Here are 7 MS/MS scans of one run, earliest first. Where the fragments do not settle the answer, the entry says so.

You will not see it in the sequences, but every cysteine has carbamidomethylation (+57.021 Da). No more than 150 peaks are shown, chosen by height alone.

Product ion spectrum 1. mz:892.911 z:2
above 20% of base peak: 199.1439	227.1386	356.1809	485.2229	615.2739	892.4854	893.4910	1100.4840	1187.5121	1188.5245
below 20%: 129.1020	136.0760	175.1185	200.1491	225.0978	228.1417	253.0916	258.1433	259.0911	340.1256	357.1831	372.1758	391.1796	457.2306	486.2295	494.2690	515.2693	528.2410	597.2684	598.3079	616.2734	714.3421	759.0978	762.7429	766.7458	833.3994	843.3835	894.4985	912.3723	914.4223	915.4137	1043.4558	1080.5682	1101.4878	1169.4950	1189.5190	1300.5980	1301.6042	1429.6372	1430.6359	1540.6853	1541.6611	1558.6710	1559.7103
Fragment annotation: 199.1439 a2, 227.1386 b2, 485.2229 b4, 356.1809 b3, 1187.5121 y11, 615.2739 y5, 1188.5245 y11 isotope, 1100.4840 y10, 528.2410 y4, 1101.4878 y10 isotope, 259.0911 int(EE), 714.3421 y6, 1300.5980 y12, 486.2295 b4 isotope, 914.4223 y8, 616.2734 y5 isotope, 843.3835 y7, 129.1020 y1-H2O, 200.1491 a2 isotope, 372.1758 int(LEE), 1558.6710 y14, 357.1831 b3 isotope, 1301.6042 y12 isotope, 457.2306 a4, 1189.5190 y11 2nd isotope, 391.1796 y3, 598.3079 b5, 228.1417 b2 isotope, 258.1433 y2-H2O, 340.1256 int(SHD), 1429.6372 y13, 1430.6359 y13 isotope, 225.0978 int(SH), 253.0916 int(HD), 1043.4558 y9, 1541.6611 y14-NH3, 1540.6853 y14-H2O, 1169.4950 y11-H2O, 597.2684 y5-H2O
Matches:
#1 (+26.02)-SLEELSGEAEVSHDEK [fairly high]
Calculated mass: 1783.8112 Da
Measured neutral mass: 1783.807 Da
Residues whose order the peaks leave open: S1-L2, D14-K16

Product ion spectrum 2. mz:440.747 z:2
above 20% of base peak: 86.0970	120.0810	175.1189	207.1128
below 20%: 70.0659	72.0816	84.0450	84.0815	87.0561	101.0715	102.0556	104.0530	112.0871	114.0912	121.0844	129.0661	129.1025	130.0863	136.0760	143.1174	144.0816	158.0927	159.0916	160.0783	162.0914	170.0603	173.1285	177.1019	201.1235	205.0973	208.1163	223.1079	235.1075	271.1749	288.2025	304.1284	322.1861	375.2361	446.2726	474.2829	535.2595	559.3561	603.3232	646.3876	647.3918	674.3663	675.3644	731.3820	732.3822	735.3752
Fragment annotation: 120.0810 immonium F, 207.1128 a2, 86.0970 immonium L/I, 175.1189 y1, 646.3876 y6, 121.0844 immonium F isotope, 446.2726 y4, 235.1075 b2, 647.3918 y6 isotope, 173.1285 int(SL-CO), 208.1163 a2 isotope, 559.3561 y5, 271.1749 y2-NH3, 201.1235 int(SL), 158.0927 y1-NH3, 288.2025 y2, 112.0871 immonium R-NH3, 375.2361 y3, 304.1284 b3-H2O
Matches:
#1 SFSLASLR [high]
Calculated mass: 879.4814 Da
Measured neutral mass: 879.479 Da
Residues whose order the peaks leave open: S1-F2

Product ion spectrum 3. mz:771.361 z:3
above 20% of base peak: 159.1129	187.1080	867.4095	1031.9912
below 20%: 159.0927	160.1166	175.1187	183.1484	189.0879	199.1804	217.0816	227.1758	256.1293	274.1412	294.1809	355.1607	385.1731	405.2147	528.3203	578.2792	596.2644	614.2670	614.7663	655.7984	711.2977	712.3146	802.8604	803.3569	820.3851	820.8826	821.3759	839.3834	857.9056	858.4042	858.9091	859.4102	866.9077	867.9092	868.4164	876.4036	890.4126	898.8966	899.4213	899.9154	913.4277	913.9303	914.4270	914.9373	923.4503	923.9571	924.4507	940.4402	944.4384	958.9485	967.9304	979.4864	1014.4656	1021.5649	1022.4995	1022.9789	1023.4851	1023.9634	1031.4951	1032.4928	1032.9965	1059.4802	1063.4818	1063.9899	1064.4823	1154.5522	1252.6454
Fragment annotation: 159.1129 a2, 187.1080 b2, 867.4095 y14-CH4SO++ isotope, 294.1809 y2, 159.0927 immonium W, 866.9077 y14-CH4SO++, 217.0816 int(SE), 867.9092 y14-CH4SO++ 2nd isotope, 1063.9899 y17++ isotope, 160.1166 a2 isotope, 385.1731 b4-H2O, 1064.4823 y17++ 2nd isotope, 256.1293 b3-H2O, 1063.4818 y17++, 189.0879 int(SE-CO), 1059.4802 y8, 868.4164 y14-CH4SO++ 3rd isotope, 890.4126 y14-NH3++, 274.1412 b3, 898.8966 y14++
Matches:
#1 SVSELPIM(+15.99)HQDWLNGKEFK + a calcium ion in place of two protons (+37.947 Da) (site open) [very low]
Measured neutral mass: 2311.061 Da

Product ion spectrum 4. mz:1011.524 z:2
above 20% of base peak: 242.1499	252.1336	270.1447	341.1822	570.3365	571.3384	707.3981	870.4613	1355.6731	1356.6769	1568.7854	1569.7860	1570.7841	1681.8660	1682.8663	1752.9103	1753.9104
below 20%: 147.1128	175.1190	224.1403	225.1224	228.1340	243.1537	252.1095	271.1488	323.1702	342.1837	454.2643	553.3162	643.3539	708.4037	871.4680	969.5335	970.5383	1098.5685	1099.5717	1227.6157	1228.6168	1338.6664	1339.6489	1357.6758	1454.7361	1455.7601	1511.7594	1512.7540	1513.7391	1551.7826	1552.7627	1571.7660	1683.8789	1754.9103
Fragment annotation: 270.1447 b2, 1568.7854 y14, 1569.7860 y14 isotope, 570.3365 y5, 242.1499 a2, 341.1822 b3, 252.1336 b2-H2O, 1570.7841 y14 2nd isotope, 707.3981 y6, 870.4613 y7, 1355.6731 y11, 1682.8663 y15 isotope, 1753.9104 y16 isotope, 1356.6769 y11 isotope, 1681.8660 y15, 571.3384 y5 isotope, 1752.9103 y16, 1227.6157 y10, 1098.5685 y9, 1512.7540 y13 isotope, 1511.7594 y13, 969.5335 y8, 1228.6168 y10 isotope, 1683.8789 y15 2nd isotope, 871.4680 y7 isotope, 323.1702 b3-H2O, 708.4037 y6 isotope, 175.1190 y1, 271.1488 b2 isotope, 1099.5717 y9 isotope, 342.1837 b3 isotope, 1754.9103 y16 2nd isotope, 1454.7361 y12, 1357.6758 y11 2nd isotope, 970.5383 y8 isotope, 454.2643 b4, 243.1537 a2 isotope, 228.1340 int(VQ), 553.3162 y5-NH3
Matches:
#1 (+42.01)-NIAIGGVQEEVYHPNALR [medium]
Measured neutral mass: 2021.033 Da

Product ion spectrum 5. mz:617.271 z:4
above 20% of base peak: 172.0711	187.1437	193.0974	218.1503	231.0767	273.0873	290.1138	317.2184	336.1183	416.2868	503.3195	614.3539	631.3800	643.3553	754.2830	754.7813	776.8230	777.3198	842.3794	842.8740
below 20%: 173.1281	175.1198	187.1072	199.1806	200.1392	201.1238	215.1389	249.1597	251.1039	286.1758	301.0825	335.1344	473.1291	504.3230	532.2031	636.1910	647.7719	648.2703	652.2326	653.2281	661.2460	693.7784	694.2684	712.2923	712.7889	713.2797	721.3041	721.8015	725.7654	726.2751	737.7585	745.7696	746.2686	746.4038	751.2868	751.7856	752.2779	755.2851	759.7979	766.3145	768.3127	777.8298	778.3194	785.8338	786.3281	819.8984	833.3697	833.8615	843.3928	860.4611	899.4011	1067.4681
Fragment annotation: 218.1503 y2, 503.3195 y5, 317.2184 y3, 336.1183 int(YGD), 614.3539 y6-NH3, 842.3794 y15++, 842.8740 y15++ isotope, 172.0711 b2, 776.8230 y14-H2O++, 631.3800 y6, 777.3198 y14-H2O++ isotope, 416.2868 y4, 785.8338 y14++, 746.4038 y7, 335.1344 b3, 187.1072 int(SV), 712.7889 y13-NH3++, 504.3230 y5 isotope, 860.4611 y8, 712.2923 y13-H2O++, 200.1392 y2-H2O, 201.1238 y2-NH3, 721.8015 y13++ isotope, 721.3041 y13++, 833.3697 y15-H2O++, 286.1758 int(SVV), 653.2281 b6-NH3, 766.3145 b7-NH3, 652.2326 b6-H2O
Matches:
#1 NGYGDYLIEEEEGVNDQSVVAK and a calcium ion in place of two protons (+37.947 Da), position not fixed by the fragments [fairly high]
Measured neutral mass: 2465.055 Da

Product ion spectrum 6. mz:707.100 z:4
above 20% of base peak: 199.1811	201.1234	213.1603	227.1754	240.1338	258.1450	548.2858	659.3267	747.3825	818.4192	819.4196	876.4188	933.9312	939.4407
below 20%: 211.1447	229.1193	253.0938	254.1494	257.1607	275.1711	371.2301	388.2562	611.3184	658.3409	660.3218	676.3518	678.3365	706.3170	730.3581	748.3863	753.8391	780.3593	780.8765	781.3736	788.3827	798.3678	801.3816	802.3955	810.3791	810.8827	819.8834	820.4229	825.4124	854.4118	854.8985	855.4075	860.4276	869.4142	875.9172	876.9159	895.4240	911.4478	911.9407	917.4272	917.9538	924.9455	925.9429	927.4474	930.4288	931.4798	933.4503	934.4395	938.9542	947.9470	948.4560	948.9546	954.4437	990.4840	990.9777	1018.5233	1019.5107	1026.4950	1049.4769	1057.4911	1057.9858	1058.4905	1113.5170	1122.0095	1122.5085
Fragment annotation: no assignments
Matches: no reliable match
Measured neutral mass: 2824.371 Da

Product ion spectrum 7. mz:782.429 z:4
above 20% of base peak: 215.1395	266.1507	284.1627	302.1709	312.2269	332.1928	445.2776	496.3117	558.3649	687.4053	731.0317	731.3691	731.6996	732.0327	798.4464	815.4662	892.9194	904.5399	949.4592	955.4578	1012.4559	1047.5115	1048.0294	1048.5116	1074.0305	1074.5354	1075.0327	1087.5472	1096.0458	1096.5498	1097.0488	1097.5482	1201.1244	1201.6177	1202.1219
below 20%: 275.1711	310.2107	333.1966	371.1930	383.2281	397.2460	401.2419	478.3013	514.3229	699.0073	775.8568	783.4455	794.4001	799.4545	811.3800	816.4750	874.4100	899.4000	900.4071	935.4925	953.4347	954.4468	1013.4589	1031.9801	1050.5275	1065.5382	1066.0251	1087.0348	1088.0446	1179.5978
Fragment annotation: 1096.5498 y20++ isotope, 731.3691 y20+++ isotope, 332.1928 y4, 284.1627 int(VTT-H2O), 1096.0458 y20++, 731.0317 y20+++, 1097.0488 y20++ 2nd isotope, 731.6996 y20+++ 2nd isotope, 687.4053 y7, 445.2776 y5, 1047.5115 y19++, 815.4662 y8, 1201.6177 y22++ isotope, 558.3649 y6, 1202.1219 y22++ 2nd isotope, 496.3117 b5-H2O, 798.4464 y8-NH3, 1097.5482 y20++ 3rd isotope, 1201.1244 y22++, 732.0327 y20+++ 3rd isotope, 312.2269 b3, 266.1507 int(PPA), 215.1395 int(LT), 1087.5472 y20-NH3++, 302.1709 int(VTT), 816.4750 y8 isotope, 333.1966 y4 isotope, 1087.0348 y20-H2O++, 275.1711 y3, 1088.0446 y20-NH3++ isotope, 799.4545 y8-NH3 isotope, 514.3229 b5, 401.2419 int(VTTV), 310.2107 int(VIP), 371.1930 int(LQE)
Matches:
#1 VLVTTVIPLPPAEEKELTETLQEIIGAGK and a potassium ion in place of a proton (+37.956 Da), position not fixed by the fragments [low]
Measured neutral mass: 3125.687 Da

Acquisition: The analysed material came from Arabidopsis thaliana. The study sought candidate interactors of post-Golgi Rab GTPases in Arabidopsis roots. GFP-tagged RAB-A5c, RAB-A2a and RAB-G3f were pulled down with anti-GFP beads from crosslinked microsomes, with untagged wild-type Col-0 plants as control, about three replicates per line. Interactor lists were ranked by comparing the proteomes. Sample details: strain: Col-0; material: roots; treatment: naphthyl acetic acid; dose: 5 µM; time: 3 days after treatment (17 days growth); medium: 0.3x Murashige and Skoog, 1% sucrose, liquid; extract: anti-GFP co-immunoprecipitation of crosslinked microsomes. The digesting enzyme was trypsin. The mass spectrometer used for acquisition was Q Exactive.